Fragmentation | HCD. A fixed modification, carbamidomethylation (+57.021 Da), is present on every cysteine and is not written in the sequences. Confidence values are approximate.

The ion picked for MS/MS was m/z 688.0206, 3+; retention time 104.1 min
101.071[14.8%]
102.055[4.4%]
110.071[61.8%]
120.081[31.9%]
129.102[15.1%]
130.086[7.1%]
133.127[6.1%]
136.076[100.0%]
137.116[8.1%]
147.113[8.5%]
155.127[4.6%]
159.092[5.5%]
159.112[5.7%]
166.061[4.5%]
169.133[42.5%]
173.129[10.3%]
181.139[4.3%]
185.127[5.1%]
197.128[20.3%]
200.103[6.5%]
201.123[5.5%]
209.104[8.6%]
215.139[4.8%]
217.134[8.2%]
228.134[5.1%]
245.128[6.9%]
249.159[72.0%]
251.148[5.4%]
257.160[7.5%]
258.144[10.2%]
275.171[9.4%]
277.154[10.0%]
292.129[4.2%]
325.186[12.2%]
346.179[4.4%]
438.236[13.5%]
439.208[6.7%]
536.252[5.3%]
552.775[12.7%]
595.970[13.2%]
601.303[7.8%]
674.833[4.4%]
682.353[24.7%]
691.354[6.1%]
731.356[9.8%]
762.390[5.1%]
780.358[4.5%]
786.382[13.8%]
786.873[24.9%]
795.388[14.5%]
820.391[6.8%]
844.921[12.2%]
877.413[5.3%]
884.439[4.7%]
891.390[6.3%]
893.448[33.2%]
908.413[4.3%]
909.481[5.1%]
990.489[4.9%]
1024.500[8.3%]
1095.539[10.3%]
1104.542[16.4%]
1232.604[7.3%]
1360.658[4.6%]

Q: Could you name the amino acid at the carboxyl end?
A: Lysine, written K.

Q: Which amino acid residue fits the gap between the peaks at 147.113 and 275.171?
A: It works out to 128.058, which fits glutamine (Q) (residue mass 128.059).

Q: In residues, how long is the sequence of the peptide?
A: 18 residues long.

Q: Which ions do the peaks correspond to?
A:
101.07 imm Q
110.07 imm H
120.08 imm F
129.10 y1-H2O
130.09 y1-NH3
136.08 imm Y
147.11 y1
169.13 PV-CO internal
197.13 PV internal
209.10 AH internal
217.13 PF-CO internal
228.13 VQ internal
245.13 PF internal
249.16 a2
257.16 y2-H2O
258.14 y2-NH3
275.17 y2
277.15 b2
292.13 YQ internal
325.19 PVQ internal
438.24 y3
536.25 PFYQ internal
595.97 y16^3
682.35 y5
731.36 y13^2
786.38 y14-H2O^2
786.87 y14-NH3^2
795.39 y14^2
844.92 y15^2
884.44 y16-H2O^2
893.45 y16^2
909.48 y7
1024.50 y8
1095.54 y9
1232.60 y10
1360.66 y12

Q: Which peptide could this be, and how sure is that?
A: YIPVQTGAHADLNPFYQK 99%